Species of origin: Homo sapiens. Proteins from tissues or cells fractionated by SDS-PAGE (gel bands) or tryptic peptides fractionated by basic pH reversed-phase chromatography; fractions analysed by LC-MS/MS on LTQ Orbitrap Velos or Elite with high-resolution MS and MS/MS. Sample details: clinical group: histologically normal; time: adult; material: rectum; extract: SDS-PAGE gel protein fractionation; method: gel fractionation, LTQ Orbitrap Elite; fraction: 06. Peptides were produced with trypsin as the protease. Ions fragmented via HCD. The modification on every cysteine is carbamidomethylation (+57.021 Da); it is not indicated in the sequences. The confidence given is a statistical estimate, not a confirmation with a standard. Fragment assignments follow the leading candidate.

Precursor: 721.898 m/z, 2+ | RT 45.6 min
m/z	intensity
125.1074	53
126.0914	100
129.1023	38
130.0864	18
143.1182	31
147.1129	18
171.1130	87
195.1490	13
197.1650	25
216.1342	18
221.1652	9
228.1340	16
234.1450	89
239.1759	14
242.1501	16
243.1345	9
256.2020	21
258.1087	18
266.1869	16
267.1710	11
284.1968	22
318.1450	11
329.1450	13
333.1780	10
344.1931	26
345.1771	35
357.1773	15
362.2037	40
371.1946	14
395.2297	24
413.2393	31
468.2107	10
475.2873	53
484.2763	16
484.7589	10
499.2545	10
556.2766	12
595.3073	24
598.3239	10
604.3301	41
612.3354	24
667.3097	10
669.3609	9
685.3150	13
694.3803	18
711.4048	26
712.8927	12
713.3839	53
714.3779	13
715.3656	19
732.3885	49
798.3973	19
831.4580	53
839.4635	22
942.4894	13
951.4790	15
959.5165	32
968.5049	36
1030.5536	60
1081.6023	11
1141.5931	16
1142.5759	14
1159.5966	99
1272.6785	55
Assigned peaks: y1 = 147.1129, y2 = 234.1450, y3 = 362.2037, y4 = 475.2873, y5 = 604.3301, y6 = 732.3885, y7 = 831.4580, y8 = 959.5165, y9 = 1030.5536, y10 = 1159.5966, y11 = 1272.6785, b1 = 171.1130, b2 = 284.1968, b3 = 413.2393, b4 = 484.2763, b5 = 612.3354, b6 = 711.4048, b7 = 839.4635, b8 = 968.5049, b8++ = 484.7589, y1-H2O = 129.1023, y1-NH3 = 130.0864, y2-H2O = 216.1342, y3-H2O = 344.1931, y3-NH3 = 345.1771, y6-H2O = 714.3779, y6-NH3 = 715.3656, y8-NH3 = 942.4894, y10-H2O = 1141.5931, y10-NH3 = 1142.5759, b2-H2O = 266.1869, b2-NH3 = 267.1710, b3-H2O = 395.2297, b5-NH3 = 595.3073, b6-NH3 = 694.3803, b8-NH3 = 951.4790, a1 = 143.1182, a2 = 256.2020, p-H2O++ = 712.8927, p-NH3++ = 713.3839, QV internal = 228.1340, LQ internal = 242.1501, LE internal = 243.1345, QE internal = 258.1087, EAQ internal = 329.1450, VQE internal = 357.1773, QEL internal = 371.1946, QELQ internal = 499.2545
Call: [+42.0106]-KLEAQVQELQSK (99%)
PTMs: acetylation on the N-terminus
Calculated mass: 1441.7777 Da
Intensity explained: 81%
Protein: Myosin-11 (MYH11, P35749)
Measured neutral mass: 1441.781 Da
Order taken from the database: none